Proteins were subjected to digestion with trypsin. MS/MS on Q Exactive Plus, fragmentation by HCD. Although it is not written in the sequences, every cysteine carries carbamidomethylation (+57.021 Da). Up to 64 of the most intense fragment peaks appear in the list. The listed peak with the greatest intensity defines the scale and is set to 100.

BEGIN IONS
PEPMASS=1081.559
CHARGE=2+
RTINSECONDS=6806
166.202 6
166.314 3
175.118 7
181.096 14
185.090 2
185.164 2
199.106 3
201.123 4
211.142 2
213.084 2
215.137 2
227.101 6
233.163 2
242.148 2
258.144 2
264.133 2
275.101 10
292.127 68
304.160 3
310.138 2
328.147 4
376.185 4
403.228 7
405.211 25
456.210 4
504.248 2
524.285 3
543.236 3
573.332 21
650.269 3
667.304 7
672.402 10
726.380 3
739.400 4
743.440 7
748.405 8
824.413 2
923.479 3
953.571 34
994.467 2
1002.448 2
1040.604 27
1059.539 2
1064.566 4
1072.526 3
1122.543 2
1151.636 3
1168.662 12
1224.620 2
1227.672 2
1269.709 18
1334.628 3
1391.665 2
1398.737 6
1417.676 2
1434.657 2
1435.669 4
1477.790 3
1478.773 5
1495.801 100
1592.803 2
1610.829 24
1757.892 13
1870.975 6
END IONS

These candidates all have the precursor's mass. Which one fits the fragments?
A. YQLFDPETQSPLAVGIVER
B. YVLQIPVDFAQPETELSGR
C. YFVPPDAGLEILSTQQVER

Answer: A, YQLFDPETQSPLAVGIVER.

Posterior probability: 99%
Peak assignments: 175.12 is y1, 185.09 is int SP, 199.11 is int PE-CO, 211.14 is int PL, 213.08 is int DP, 227.10 is int PE, 242.15 is int QL, 264.13 is a2, 275.10 is b2-NH3, 292.13 is b2, 304.16 is y2, 310.14 is int PET-H2O, 328.15 is int PET, 376.19 is int LFD, 403.23 is y3, 405.21 is b3, 543.24 is int PETQS, 573.33 is y5, 667.30 is b5, 672.40 is y6, 739.40 is y14-H2O^2+, 743.44 is y7, 748.41 is y14^2+, 953.57 is y9, 1040.60 is y10, 1151.64 is y11-NH3, 1168.66 is y11, 1269.71 is y12, 1477.79 is y14-H2O, 1478.77 is y14-NH3, 1495.80 is y14, 1610.83 is y15, 1757.89 is y16, 1870.98 is y17